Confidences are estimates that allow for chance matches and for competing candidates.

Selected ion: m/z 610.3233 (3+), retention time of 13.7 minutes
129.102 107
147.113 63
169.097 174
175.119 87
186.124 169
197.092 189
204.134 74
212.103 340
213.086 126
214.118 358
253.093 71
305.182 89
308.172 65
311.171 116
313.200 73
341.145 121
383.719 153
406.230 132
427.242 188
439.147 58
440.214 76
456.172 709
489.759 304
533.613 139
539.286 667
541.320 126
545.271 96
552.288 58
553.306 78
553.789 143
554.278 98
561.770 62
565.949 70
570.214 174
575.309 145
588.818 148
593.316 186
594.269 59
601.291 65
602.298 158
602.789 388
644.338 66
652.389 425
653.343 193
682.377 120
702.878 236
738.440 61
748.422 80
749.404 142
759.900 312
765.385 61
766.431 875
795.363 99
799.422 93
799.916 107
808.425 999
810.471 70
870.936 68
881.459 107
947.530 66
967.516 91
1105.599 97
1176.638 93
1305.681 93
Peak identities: 147.11 -> y1 +K, 204.13 -> y2 +G, 305.18 -> y3 +T, 406.23 -> y4 +T, 682.38 -> y6 +YI, 810.47 -> y7 +K, 947.53 -> y8 +H, 1105.60 -> y10 +GT, 553.31 -> y10 2+, 1176.64 -> y11 +A, 588.82 -> y11 2+, 1305.68 -> y12 +E, 653.34 -> y12 2+, 702.88 -> y13 2+ +V, 759.90 -> y14 2+ +N, 808.43 -> y15 2+ +P, 539.29 -> y15 3+, 214.12 -> b2 +VN, 311.17 -> b3 +P, 129.10 -> y1-H2O, 644.34 -> y12-H2O 2+, 799.42 -> y15-H2O 2+, 799.92 -> y15-NH3 2+, 197.09 -> b2-NH3, 186.12 -> a2, 440.21 -> internal-PNVE
Peptide: VNPNVEAGTHKYITTGK
Est. probability: 99%
Mods: none; Chemical formula: C80H129N23O26; Theoretical neutral mass: 1827.9479 Da; Precursor error: +0.1 ppm; Intensity explained: 43%; Bond coverage: 13 of 16; Source protein: Diaminopimelate decarboxylase (lysA, B2UQ22); Residues: 150-166; Neutral mass: 1827.948 Da; Stretches of unproven order: V1-N2, G8-T9, Y12-I13

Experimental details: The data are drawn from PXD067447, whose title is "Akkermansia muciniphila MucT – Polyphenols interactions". Sample source (organism): Akkermansia muciniphila ATCC BAA-835. The sample was digested using trypsin. MS2 spectra: HCD, acquired on Orbitrap Exploris 480.